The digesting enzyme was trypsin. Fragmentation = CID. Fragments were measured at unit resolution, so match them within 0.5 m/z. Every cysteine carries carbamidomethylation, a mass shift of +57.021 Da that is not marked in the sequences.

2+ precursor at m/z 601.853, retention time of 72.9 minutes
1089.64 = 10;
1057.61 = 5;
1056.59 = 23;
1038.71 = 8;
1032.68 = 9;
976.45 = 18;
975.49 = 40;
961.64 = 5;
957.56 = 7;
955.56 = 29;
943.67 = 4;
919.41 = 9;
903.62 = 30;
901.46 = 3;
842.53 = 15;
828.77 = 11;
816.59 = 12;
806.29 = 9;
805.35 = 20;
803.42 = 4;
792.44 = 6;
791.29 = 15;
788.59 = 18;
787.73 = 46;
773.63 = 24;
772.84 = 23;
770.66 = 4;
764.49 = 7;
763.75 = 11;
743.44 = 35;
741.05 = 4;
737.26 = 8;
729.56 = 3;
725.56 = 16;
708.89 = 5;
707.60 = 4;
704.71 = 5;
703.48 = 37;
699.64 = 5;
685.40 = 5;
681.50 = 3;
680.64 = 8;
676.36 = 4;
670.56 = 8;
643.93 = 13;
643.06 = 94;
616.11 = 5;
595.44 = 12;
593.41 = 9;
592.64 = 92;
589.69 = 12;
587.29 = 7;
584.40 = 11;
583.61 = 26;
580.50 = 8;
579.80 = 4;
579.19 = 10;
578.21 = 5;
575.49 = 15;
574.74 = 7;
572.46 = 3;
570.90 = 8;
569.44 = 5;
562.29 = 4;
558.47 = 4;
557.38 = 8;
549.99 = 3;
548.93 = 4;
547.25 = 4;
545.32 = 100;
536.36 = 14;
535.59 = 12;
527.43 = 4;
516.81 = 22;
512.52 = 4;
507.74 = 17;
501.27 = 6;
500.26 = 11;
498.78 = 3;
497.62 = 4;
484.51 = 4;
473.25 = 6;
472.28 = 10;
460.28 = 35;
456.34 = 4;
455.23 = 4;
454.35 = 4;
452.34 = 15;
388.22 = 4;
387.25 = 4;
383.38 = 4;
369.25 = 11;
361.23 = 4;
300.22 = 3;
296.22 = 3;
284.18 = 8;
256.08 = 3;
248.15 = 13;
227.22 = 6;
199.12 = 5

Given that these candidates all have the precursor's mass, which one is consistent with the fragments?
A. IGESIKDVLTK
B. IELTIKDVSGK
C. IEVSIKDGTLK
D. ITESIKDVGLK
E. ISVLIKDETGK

The peptide is IGESIKDVLTK (A). Matching b and y ions: 19 for A, 5 for B, 9 for C, 7 for D and 8 for E.

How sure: 99%
Assigned peaks: y2 at 248.15, y3 at 361.23, y4 at 460.28, y5 at 575.49, y6 at 703.48, y7 at 816.59, y8 at 903.62, y8++ at 452.34, y9 at 1032.68, y9++ at 516.81, y10 at 1089.64, y10++ at 545.32, b3 at 300.22, b4 at 387.25, b5 at 500.26, b7 at 743.44, b8 at 842.53, b9 at 955.56, b10 at 1056.59, y5-H2O at 557.38, y6-H2O at 685.40, b4-H2O at 369.25, b10-H2O at 1038.71, a5 at 472.28, prec-H2O++ at 592.64, b10 iso1 at 1057.61